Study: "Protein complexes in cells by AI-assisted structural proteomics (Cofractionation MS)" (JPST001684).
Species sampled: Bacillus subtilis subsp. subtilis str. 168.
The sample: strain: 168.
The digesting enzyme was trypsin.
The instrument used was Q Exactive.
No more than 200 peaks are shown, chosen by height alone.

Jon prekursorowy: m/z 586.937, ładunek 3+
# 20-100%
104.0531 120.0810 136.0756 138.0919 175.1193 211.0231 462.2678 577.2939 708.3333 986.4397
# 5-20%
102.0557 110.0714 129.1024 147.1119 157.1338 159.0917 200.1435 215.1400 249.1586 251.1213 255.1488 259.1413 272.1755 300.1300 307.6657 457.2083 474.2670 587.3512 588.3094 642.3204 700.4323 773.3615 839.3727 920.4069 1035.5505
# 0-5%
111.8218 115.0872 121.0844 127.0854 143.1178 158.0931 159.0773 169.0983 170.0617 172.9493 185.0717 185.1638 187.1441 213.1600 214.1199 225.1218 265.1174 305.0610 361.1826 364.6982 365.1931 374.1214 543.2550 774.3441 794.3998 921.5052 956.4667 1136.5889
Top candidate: DKGQNVMFMMDSVTR (prob. 99%)
Chemical formula: C72H119N21O24S3
Share of listed intensity explained: 52%
Bonds covered: 8 of 14
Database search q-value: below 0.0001
Taxon: Bacillus subtilis
Neutral mass: 1757.789 Da
Order taken from the database: D1-N5, S12-T14
Ions assigned: 104.05 = imm M | 120.08 = imm F | 121.08 = imm F 13C | 158.09 = y(1)-NH3 | 175.12 = y(1) | 214.12 = NV internal | 259.14 = y(2)-NH3 | 300.13 = GQN internal | 462.27 = y(4) | 543.26 = b(5) | 577.29 = y(5) | 642.32 = b(6) | 708.33 = y(6) | 773.36 = b(7) | 839.37 = y(7) | 986.44 = y(8)